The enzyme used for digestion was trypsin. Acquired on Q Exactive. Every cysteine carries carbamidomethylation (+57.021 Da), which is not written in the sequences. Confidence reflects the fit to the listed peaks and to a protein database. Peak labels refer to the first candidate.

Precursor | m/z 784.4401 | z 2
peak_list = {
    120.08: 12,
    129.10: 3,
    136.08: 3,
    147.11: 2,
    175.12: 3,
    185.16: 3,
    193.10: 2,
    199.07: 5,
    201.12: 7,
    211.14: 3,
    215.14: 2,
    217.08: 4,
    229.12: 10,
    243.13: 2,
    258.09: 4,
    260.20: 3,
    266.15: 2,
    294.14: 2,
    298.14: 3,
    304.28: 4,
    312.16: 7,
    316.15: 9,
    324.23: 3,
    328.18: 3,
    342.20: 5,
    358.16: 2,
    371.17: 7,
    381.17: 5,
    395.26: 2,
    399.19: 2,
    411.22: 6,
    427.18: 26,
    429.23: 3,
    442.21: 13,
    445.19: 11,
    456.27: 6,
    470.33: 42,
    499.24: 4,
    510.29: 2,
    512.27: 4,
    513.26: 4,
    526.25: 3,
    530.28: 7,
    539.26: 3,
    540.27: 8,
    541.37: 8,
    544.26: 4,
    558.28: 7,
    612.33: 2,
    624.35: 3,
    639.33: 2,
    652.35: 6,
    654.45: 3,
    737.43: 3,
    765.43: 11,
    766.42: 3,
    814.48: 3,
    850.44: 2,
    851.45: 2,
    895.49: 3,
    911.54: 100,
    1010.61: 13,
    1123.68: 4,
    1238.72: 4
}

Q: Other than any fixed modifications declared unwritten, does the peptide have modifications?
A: The answer is no.

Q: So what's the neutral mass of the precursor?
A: 1566.866 Da, obtained as 2 × (m/z − 1.00728).

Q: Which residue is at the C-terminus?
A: Lysine, written K.

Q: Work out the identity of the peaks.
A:
m/z 147.11: y1
m/z 260.20: y2
m/z 470.33: y4
m/z 541.37: y5
m/z 654.45: y6
m/z 814.48: y7
m/z 911.54: y8
m/z 456.27: y8++
m/z 1010.61: y9
m/z 1123.68: y10
m/z 1238.72: y11
m/z 217.08: b2
m/z 445.19: b4
m/z 558.28: b5
m/z 129.10: y1-H2O
m/z 199.07: b2-H2O
m/z 312.16: b3-H2O
m/z 427.18: b4-H2O
m/z 540.27: b5-H2O
m/z 639.33: b6-H2O
m/z 530.28: a5
m/z 201.12: SL internal
m/z 211.14: PL internal
m/z 229.12: LD internal
m/z 258.09: PC internal
m/z 298.14: SLD-H2O internal
m/z 316.15: SLD internal
m/z 324.23: PLL internal
m/z 328.18: DLV internal
m/z 342.20: LDL internal
m/z 371.17: PCL internal
m/z 395.26: LAPL internal
m/z 429.23: SLDL internal
m/z 442.21: PCLA internal
m/z 539.26: PCLAP internal
m/z 652.35: PCLAPL internal

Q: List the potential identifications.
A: ESLDLVPCLAPLLK
Assignment confidence: very strong